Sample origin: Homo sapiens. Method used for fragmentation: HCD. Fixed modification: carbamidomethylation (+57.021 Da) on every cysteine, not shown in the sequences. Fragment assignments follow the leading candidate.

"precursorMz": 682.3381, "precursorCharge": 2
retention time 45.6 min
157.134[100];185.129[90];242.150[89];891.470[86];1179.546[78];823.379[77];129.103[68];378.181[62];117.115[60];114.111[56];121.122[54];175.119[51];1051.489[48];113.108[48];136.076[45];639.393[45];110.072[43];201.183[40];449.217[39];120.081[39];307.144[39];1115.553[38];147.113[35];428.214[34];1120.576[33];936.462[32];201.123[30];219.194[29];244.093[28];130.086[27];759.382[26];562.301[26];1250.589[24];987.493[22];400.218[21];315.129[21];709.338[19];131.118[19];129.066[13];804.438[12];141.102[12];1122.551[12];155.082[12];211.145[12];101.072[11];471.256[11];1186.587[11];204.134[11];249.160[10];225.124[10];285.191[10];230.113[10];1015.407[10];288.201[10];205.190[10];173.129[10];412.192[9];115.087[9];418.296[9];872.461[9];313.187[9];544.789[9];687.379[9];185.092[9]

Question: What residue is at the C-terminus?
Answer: That is lysine (K).

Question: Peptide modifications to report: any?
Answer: Yes, it has oxidation on M8.

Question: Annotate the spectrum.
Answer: internal-AG-CO 101.072, internal-AG 129.066, y1-H2O 129.103, y1-NH3 130.086, y1 147.113, a2 157.134, b2 185.129, b3 242.150, internal-GAD 244.093, a4 285.191, y2 307.144, b4 313.187, internal-AGAD 315.129, y3 378.181, a5 400.218, y7^2 412.192, b5 428.214, y4 449.217, y5 562.301, y6 709.338, y7-CH4SO 759.382, y7 823.379, y8-CH4SO 872.461, y8 936.462, y9-CH4SO 987.493, y9 1051.489, y11-CH4SO 1115.553, y11 1179.546, y12-CH4SO 1186.587, y12 1250.589

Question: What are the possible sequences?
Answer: IAGADINM[+15.9949]LAACK (firm, 99%)

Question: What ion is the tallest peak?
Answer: Ion a2 is the peak at m/z 157.134: the first 2 residues (IA), charge 1+, minus CO.

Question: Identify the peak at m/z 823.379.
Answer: The ion observed at m/z 823.379 is y7. It represents the last 7 residues (NMLAACK), charge 1+.